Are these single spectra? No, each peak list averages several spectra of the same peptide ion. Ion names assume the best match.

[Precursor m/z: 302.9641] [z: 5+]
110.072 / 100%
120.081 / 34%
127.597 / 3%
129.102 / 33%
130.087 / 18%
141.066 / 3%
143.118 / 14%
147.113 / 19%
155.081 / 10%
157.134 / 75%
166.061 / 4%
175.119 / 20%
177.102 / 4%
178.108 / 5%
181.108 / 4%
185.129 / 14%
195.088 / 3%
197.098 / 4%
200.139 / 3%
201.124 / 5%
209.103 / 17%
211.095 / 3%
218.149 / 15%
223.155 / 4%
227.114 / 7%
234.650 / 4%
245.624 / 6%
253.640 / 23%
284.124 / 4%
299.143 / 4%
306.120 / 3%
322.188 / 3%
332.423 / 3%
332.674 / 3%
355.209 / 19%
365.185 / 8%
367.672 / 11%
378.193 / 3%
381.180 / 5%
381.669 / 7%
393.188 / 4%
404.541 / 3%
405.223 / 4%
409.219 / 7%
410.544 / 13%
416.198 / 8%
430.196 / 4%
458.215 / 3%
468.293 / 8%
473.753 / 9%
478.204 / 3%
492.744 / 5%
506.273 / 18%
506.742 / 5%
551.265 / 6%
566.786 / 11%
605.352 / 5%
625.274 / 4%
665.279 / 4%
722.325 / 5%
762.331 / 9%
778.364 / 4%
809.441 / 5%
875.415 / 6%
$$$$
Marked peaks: 110.072 = immonium H; 120.081 = immonium F; 129.102 = y1-18; 130.087 = y1-17; 147.113 = y1; 155.081 = internal PG; 157.134 = a2; 178.108 = y3^2; 181.108 = internal HA-28; 185.129 = b2; 195.088 = internal HG; 200.139 = y2-18; 201.124 = y2-17; 209.103 = internal HA; 218.149 = y2; 234.650 = y4^2; 284.124 = internal PGE; 322.188 = internal IHA; 355.209 = y3; 378.193 = y10^3; 381.180 = internal PPGE; 405.223 = y7^2; 410.544 = y11^3; 468.293 = y4; 473.753 = y8^2; 478.204 = internal PGEHG; 566.786 = y10^2; 605.352 = y5; 625.274 = internal PGEHGF; 809.441 = y7
Candidate peptides:
1) ALPPGEHGFHIHAK | 0.99
Mods: none; Molecular formula: C70H103N21O17; Matched intensity: 67%; Bond coverage: 10 of 13; Taxon: Escherichia coli; Stretches of unproven order: A1-L2, G5-E6, G8-F9

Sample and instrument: Sample species: Escherichia coli. Tandem mass spectra were obtained by HCD.